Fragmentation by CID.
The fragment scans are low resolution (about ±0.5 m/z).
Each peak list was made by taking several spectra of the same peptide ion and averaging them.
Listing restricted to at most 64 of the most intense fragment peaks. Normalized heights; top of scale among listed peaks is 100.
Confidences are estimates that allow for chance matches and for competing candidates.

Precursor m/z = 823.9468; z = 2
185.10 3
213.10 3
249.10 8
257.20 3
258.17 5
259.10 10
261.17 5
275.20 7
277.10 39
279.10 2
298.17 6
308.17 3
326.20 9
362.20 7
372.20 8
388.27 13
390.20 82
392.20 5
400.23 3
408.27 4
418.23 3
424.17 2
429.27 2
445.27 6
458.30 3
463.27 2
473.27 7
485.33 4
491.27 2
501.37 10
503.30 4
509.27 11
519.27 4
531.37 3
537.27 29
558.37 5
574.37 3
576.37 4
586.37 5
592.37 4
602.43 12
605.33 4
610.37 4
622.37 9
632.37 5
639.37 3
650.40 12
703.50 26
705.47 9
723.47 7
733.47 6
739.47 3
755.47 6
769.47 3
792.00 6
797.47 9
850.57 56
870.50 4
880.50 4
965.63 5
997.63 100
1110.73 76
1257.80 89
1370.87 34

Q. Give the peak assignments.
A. 249.10 -> a2, 257.20 -> y2-18, 258.17 -> y2-17, 259.10 -> b2-18, 275.20 -> y2, 277.10 -> b2, 362.20 -> a3, 372.20 -> b3-18, 388.27 -> y3, 390.20 -> b3, 501.37 -> y4, 509.27 -> a4, 519.27 -> b4-18, 537.27 -> b4, 602.43 -> y5, 622.37 -> a5, 632.37 -> b5-18, 650.40 -> b5, 703.50 -> y6, 769.47 -> a6, 797.47 -> b6, 850.57 -> y7, 997.63 -> y8, 1110.73 -> y9, 1257.80 -> y10, 1370.87 -> y11

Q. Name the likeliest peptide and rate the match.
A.
1. M[Oxidation]ELFLFFTTLLQK, 99%

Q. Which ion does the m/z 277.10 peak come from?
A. The ion observed at m/z 277.10 is b2. It represents the first 2 residues (ME), charge 1+.

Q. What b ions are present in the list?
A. b2, b3, b4, b5 and b6.

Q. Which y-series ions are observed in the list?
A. y2, y3, y4, y5, y6, y7, y8, y9, y10 and y11.